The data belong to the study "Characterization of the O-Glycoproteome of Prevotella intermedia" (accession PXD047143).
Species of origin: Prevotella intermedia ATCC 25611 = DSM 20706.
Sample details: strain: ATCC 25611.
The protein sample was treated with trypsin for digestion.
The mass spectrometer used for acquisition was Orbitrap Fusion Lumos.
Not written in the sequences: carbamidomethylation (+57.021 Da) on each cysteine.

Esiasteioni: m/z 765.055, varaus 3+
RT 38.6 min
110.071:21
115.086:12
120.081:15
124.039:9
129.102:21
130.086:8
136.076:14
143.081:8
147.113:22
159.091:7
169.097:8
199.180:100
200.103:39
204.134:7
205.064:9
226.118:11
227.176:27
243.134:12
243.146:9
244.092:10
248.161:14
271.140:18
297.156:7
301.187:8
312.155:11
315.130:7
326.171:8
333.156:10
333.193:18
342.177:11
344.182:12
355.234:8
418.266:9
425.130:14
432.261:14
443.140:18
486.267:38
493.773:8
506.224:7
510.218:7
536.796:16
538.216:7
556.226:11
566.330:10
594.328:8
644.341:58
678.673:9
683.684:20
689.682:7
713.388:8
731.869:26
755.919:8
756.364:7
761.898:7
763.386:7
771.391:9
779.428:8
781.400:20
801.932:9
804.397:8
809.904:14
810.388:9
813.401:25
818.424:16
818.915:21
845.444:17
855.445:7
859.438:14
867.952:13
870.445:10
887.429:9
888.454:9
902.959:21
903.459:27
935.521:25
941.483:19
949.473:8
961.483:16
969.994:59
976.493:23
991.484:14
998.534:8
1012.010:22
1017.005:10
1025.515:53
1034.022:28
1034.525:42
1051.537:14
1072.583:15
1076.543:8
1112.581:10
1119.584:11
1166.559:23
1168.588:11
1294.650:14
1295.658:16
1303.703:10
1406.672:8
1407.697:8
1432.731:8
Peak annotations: y(1) +K 147.113 | y(4) +PNQ 486.267 | y(6) +NL 713.388 | y(8) +YD 991.484 | y(9) +K 1119.584 | y(11) +AI 1303.703 | y(12) +E 1432.731 | y(14)^2 +GI 801.932 | y(15)^2 +S 845.444 | y(16)^2 +D 902.959 | y(17)^2 +F 976.493 | y(18)^2 +A 1012.010 | b(2) +AA 143.081 | b(3) +G 200.103 | b(4) +A 271.140 | b(5) +A 342.177 | y(1)-H2O 129.102 | y(1)-NH3 130.086 | a(2) 115.086 | a(4) 243.146 | int. YDNL 506.224 | imm F 120.081 | imm Y 136.076 | y(16)^2 13C 903.459
Hits:
1. AAGAAFDSGIEAIKYDNLPNQK: very strong, 99%
Chemical formula: C101H157N27O34; Cleavages seen: 14 of 21; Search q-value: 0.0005; Peptide ends: one end was not made by the enzyme; Residues the ladder does not order: G9-I10, A12-I13, Y15-D16, N17-L18, P19-Q21